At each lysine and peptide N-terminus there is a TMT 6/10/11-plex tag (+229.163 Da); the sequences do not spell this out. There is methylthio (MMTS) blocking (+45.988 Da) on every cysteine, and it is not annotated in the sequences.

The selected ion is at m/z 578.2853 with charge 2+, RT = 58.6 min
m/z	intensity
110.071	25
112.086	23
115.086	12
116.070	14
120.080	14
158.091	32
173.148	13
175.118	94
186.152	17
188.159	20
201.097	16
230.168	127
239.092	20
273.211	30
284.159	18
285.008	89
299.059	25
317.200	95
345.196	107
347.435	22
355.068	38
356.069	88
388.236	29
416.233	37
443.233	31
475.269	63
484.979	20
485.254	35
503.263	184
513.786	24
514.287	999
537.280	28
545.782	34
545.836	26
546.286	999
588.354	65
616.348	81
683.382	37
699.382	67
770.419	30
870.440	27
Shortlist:
1. DASLM[Oxidation]AM[Oxidation]R 0.99
Chemical formula: C43[13C]4H83N12[15N]O16S2 | Cleavages seen: 5 of 7 | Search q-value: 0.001 | Precursor neutral mass: 1154.556 Da
Marked peaks:
y1 175.118
b1 345.196
b2 416.233
b3 503.263
b4 616.348
y1-NH3 158.091
b3-H2O 485.254
b5-CH4SO 699.382
b6-CH4SO 770.419
a1 317.200
a2 388.236
a3 475.269
a4 588.354
p-CH4SO^2+ 546.286
immonium R-NH3 112.086
whole tag 230.168

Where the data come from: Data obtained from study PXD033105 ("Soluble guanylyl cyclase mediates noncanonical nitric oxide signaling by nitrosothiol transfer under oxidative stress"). Species in the dataset: Mus musculus and Rattus norvegicus. Protein cleavage by trypsin. The experiment used Q Exactive HF as its mass spectrometer.